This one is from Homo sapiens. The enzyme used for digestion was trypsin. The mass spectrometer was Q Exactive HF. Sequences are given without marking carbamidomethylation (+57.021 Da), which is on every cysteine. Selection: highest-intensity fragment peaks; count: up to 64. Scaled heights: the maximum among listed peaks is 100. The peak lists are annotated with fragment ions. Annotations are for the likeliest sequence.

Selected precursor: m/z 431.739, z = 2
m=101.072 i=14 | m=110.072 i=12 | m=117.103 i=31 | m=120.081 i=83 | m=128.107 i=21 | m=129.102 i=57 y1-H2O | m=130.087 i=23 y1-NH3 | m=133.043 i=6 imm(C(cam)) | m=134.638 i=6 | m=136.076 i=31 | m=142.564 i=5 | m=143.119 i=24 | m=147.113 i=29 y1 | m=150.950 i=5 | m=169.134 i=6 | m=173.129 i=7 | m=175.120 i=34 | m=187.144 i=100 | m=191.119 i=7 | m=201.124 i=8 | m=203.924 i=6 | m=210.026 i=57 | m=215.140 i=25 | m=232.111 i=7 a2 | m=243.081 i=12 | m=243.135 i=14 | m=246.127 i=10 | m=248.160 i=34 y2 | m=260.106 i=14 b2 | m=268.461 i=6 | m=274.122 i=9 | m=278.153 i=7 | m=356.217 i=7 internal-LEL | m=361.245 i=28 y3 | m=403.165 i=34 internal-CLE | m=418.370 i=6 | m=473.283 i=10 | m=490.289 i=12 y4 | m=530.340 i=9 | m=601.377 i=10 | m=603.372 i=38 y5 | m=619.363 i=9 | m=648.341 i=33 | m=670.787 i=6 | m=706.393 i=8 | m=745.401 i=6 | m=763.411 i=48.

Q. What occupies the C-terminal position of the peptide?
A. K = lysine.

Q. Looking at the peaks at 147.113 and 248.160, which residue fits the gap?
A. The observed gap, 101.047, agrees with the residue mass of threonine (T), 101.048.

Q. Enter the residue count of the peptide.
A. 7 amino acid residues.

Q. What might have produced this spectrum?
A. VCLELTK (very strong, 99%)

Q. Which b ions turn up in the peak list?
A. b2.